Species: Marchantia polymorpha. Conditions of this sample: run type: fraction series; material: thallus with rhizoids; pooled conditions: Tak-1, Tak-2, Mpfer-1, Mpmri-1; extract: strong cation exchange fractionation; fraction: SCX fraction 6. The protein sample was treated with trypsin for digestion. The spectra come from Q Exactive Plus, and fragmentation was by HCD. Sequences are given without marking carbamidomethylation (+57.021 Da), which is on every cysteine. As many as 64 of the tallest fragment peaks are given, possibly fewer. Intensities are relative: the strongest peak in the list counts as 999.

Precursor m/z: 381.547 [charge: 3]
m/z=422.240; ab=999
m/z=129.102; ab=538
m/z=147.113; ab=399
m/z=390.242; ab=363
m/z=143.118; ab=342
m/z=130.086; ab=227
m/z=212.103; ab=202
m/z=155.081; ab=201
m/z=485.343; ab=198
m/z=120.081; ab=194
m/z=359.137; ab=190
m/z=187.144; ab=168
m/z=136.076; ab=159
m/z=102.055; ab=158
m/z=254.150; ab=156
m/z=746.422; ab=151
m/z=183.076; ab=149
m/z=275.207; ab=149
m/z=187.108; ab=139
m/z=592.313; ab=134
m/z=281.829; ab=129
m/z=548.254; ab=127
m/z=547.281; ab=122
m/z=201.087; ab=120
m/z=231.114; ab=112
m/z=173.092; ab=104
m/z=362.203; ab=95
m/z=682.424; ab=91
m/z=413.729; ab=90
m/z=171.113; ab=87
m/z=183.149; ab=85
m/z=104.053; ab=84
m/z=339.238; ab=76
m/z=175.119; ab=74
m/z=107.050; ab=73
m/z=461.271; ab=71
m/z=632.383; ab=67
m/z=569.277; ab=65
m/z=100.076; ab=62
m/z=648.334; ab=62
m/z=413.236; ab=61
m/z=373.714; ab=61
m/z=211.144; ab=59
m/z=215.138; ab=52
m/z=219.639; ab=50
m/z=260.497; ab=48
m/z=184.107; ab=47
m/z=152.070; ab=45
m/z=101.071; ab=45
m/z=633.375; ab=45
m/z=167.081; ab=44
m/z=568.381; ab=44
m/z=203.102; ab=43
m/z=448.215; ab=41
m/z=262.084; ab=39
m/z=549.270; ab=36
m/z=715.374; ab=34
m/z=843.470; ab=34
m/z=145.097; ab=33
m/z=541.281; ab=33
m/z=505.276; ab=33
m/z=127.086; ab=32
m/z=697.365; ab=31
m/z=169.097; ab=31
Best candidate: EAVPNM[+15.9949]PIKK
ID confidence: 0.99
Modified residues: oxidation on M6; Elemental formula: C50H87N13O15S; Calculated mass: 1141.6165 Da; Explained intensity: 56%; Bonds covered: 7 of 9; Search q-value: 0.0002; Source protein: Large ribosomal subunit protein uL14c (rpl14, P06381); Location: 45-54; Species: Marchantia polymorpha; Observed mass: 1141.619 Da; Residues whose order the peaks leave open: E1-A2, P7-I8
Peak identities: y7^2 (422.240) | y1-H2O (129.102) | y1 (147.113) | y7-CH4SO^2 (390.242) | y1-NH3 (130.086) | y4 (485.343) | internal PNM[+15.9949] (359.137) | a1 (102.055) | y6 (746.422) | b2-H2O (183.076) | y2 (275.207) | y7^3 (281.829) | b2 (201.087) | a2 (173.092) | y6-CH4SO (682.424) | y7-NH3^2 (413.729) | M immonium (104.053) | internal PIK (339.238) | y5 (632.383) | internal PNM[+15.9949]PI (569.277) | y6^2 (373.714) | y5-CH4SO (568.381) | y7 (843.470) | internal PNM[+15.9949]PIK (697.365)